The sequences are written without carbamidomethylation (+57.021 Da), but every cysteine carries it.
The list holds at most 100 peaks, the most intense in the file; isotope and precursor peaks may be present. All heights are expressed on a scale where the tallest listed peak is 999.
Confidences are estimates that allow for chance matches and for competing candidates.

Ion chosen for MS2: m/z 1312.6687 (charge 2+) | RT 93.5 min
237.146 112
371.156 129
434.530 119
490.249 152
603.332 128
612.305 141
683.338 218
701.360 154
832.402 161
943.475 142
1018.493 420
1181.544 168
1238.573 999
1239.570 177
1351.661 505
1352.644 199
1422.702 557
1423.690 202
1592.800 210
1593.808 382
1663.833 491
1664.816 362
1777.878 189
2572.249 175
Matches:
* ESTALGAAFLAGLAIGYWNDLDEVK (confidence 90%)
Elemental formula: C120H182N28O38
Precursor error: +2.2 ppm
Intensity explained: 79%
Bond coverage: 11 of 24
Observed mass: 2623.323 Da
Residues whose order the peaks leave open: E1-A8, F9-L10, G12-L13, N19-D20, D22-K25
Identified fragments: 371.156 b4-H2O, 490.249 y4, 603.332 y5, 612.305 b7-H2O, 683.338 b8-H2O, 701.360 b8, 832.402 y7, 943.475 b10-H2O, 1018.493 y8, 1181.544 y9, 1238.573 y10, 1239.570 y10 iso1, 1351.661 y11, 1422.702 y12, 1592.800 y14, 1593.808 y14 iso1, 1663.833 y15

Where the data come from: The peptides result from digestion with trypsin. Which instrument and fragmentation? Q Exactive HF and HCD.